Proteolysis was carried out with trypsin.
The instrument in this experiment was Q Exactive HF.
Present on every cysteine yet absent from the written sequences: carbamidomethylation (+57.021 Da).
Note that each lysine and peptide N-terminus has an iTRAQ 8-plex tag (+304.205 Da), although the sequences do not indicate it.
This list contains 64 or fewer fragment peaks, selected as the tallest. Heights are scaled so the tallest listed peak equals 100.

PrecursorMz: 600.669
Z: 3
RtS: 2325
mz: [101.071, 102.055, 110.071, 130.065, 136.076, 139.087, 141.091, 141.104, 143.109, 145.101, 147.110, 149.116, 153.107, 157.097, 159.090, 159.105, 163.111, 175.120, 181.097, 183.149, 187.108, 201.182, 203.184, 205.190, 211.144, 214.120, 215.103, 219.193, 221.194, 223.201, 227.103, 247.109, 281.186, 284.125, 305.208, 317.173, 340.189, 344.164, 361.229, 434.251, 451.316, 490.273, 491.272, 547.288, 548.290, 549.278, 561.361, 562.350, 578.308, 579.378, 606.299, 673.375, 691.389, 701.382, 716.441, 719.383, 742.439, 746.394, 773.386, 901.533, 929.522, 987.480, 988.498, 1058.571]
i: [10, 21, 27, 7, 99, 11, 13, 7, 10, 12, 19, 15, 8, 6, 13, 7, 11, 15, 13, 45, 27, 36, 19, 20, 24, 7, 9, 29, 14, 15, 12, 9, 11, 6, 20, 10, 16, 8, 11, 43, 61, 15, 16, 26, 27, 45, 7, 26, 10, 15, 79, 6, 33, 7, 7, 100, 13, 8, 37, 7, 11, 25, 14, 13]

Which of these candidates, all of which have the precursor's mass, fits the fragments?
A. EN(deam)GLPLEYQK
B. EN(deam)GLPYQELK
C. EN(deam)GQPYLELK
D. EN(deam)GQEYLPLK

The peptide is EN(deam)GLPLEYQK (A). Number of matched b and y ions: 9 for A, 5 for B, 4 for C and 4 for D.

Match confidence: 0.98
Identified fragments: immonium Q (101.071), immonium E (102.055), immonium Y (136.076), b1+ (434.251), y1+ (451.316), b2+ (549.278), y2-H2O+ (561.361), y2-NH3+ (562.350), a3+ (578.308), y2+ (579.378), b3+ (606.299), a4+ (691.389), b4-H2O+ (701.382), b4+ (719.383), y3+ (742.439), b6+ (929.522), b7+ (1058.571)